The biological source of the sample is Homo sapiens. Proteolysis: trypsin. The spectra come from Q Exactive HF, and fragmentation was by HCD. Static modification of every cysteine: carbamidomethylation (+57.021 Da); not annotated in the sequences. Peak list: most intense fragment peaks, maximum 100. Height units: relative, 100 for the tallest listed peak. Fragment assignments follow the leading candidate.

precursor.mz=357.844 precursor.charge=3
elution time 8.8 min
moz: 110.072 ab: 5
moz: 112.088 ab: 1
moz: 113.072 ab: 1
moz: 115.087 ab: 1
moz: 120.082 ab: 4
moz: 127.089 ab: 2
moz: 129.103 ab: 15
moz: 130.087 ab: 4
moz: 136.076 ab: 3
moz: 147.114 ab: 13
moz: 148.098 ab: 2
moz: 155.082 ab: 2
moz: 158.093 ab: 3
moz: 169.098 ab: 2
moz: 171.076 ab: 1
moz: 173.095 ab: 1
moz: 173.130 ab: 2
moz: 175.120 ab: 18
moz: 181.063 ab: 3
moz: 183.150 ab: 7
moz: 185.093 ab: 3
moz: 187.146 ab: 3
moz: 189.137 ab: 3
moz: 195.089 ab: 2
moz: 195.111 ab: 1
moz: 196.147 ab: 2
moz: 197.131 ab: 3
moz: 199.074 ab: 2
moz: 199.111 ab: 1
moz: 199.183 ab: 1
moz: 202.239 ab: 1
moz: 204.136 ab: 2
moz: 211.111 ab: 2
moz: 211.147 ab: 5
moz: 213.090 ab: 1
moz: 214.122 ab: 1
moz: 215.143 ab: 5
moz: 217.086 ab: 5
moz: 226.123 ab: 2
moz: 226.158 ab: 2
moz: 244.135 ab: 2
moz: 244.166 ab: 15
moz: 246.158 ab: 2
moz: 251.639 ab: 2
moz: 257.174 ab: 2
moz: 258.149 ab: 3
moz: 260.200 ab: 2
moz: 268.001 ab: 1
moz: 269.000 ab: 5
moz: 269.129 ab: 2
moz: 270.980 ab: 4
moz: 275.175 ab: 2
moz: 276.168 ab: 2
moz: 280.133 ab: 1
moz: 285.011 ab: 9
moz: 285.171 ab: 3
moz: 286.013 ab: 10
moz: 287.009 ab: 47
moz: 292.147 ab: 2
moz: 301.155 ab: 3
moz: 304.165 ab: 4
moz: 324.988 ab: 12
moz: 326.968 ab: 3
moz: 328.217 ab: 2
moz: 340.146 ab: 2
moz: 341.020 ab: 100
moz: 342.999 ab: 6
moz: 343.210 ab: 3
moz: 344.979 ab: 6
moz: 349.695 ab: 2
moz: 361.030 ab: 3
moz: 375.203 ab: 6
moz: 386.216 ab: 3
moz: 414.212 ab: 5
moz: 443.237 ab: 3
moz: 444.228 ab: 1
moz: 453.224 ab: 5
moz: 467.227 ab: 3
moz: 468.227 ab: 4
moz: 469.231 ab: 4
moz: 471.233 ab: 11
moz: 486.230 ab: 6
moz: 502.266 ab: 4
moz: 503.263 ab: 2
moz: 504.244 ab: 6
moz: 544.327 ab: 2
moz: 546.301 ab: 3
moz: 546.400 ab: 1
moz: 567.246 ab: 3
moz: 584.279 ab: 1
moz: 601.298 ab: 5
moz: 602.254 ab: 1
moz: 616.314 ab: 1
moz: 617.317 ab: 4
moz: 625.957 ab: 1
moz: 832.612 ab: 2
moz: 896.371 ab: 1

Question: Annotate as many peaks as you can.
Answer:
mz,ion
175.120,y1
304.165,y2
375.203,y3
504.244,y4
601.298,y5
301.155,y5++
285.171,b3
414.212,b4
471.233,b5
158.093,y1-NH3
486.230,y4-H2O
584.279,y5-NH3
292.147,y5-H2O++
453.224,b5-H2O
257.174,a3
386.216,a4
443.237,a5
112.088,immonium R-NH3

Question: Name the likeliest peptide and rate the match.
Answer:
  RGAEGPEAER: 99%